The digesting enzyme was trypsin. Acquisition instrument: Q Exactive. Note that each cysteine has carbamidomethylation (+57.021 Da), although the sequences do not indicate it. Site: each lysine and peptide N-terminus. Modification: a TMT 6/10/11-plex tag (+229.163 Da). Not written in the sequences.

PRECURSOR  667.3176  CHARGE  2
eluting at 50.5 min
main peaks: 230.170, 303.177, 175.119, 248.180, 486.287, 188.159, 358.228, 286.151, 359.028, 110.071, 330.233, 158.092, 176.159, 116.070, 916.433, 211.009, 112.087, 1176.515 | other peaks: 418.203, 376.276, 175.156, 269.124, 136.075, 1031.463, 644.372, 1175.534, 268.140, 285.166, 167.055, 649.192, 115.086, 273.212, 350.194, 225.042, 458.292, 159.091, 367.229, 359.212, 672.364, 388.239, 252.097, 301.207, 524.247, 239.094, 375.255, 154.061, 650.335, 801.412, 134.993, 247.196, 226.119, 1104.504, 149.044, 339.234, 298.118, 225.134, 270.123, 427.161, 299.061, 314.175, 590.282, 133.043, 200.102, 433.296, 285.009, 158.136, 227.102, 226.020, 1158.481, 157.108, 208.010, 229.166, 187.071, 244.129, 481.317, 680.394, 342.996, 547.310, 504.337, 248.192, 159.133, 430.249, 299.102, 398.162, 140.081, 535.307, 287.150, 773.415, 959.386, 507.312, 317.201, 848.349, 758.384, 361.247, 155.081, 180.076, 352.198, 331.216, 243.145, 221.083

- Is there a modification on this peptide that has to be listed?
  The answer is no.

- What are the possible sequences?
  1. QQWEDDQR | high

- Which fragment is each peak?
  175.119: y1 +R, 303.177: y2 +Q, 418.203: y3 +D, 848.349: y6 +WED, 358.228: b1 +Q, 486.287: b2 +Q, 672.364: b3 +W, 801.412: b4 +E, 916.433: b5 +D, 1031.463: b6 +D, 157.108: y1-H2O, 158.092: y1-NH3, 285.166: y2-H2O, 286.151: y2-NH3, 959.386: y7-NH3, 330.233: a1, 458.292: a2, 644.372: a3, 773.415: a4, 112.087: imm. R-NH3, 159.091: imm. W, 230.170: cleaved tag